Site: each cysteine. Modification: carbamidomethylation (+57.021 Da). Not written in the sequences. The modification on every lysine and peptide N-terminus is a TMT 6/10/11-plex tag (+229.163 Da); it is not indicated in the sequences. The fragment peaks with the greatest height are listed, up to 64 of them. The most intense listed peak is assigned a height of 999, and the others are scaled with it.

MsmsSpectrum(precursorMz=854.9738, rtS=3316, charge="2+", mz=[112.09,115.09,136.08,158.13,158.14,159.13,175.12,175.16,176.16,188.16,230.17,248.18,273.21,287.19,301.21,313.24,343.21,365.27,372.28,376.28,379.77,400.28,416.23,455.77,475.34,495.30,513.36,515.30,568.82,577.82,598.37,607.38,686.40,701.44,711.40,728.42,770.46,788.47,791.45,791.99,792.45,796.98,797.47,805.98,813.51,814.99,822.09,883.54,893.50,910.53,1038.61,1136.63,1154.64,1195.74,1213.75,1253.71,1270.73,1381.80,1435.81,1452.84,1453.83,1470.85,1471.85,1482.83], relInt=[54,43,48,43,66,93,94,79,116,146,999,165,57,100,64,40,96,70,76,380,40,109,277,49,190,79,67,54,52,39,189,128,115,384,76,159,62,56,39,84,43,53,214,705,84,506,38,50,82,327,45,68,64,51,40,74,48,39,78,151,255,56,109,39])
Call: ADVGRLS(ph)PEVK [99%]
Modifications: phosphorylation on S7
Elemental formula: C66[13C]8H128N17[15N]2O24P
Monoisotopic mass: 1707.9326 Da
Bonds covered: 7 of 10
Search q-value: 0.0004
From protein: Tuberin (TSC2, P49815)
Precursor neutral mass: 1707.933 Da
Order not fixed by the main ion series: G4-R5, L6-S7, P8-E9
Assignments:
376.28 y1
475.34 y2
701.44 y4
301.21 b1
416.23 b2
515.30 b3
728.42 b5
770.46 y5-H3PO4
883.54 y6-H3PO4
1195.74 y9-H3PO4
598.37 y9-H3PO4^2
711.40 b5-NH3
910.53 b7-H3PO4
455.77 b7-H3PO4^2
1136.63 b9-H3PO4
568.82 b9-H3PO4^2
273.21 a1
805.98 precursor-H3PO4^2
112.09 immonium R-NH3
230.17 cleaved tag

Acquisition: Sample from Homo sapiens. Sample conditions: strain: KKU-213; material: biliary tract cancer cells; extract: IMAC phosphopeptide enrichment. Protein digestion was performed with trypsin. Acquisition instrument: Q Exactive.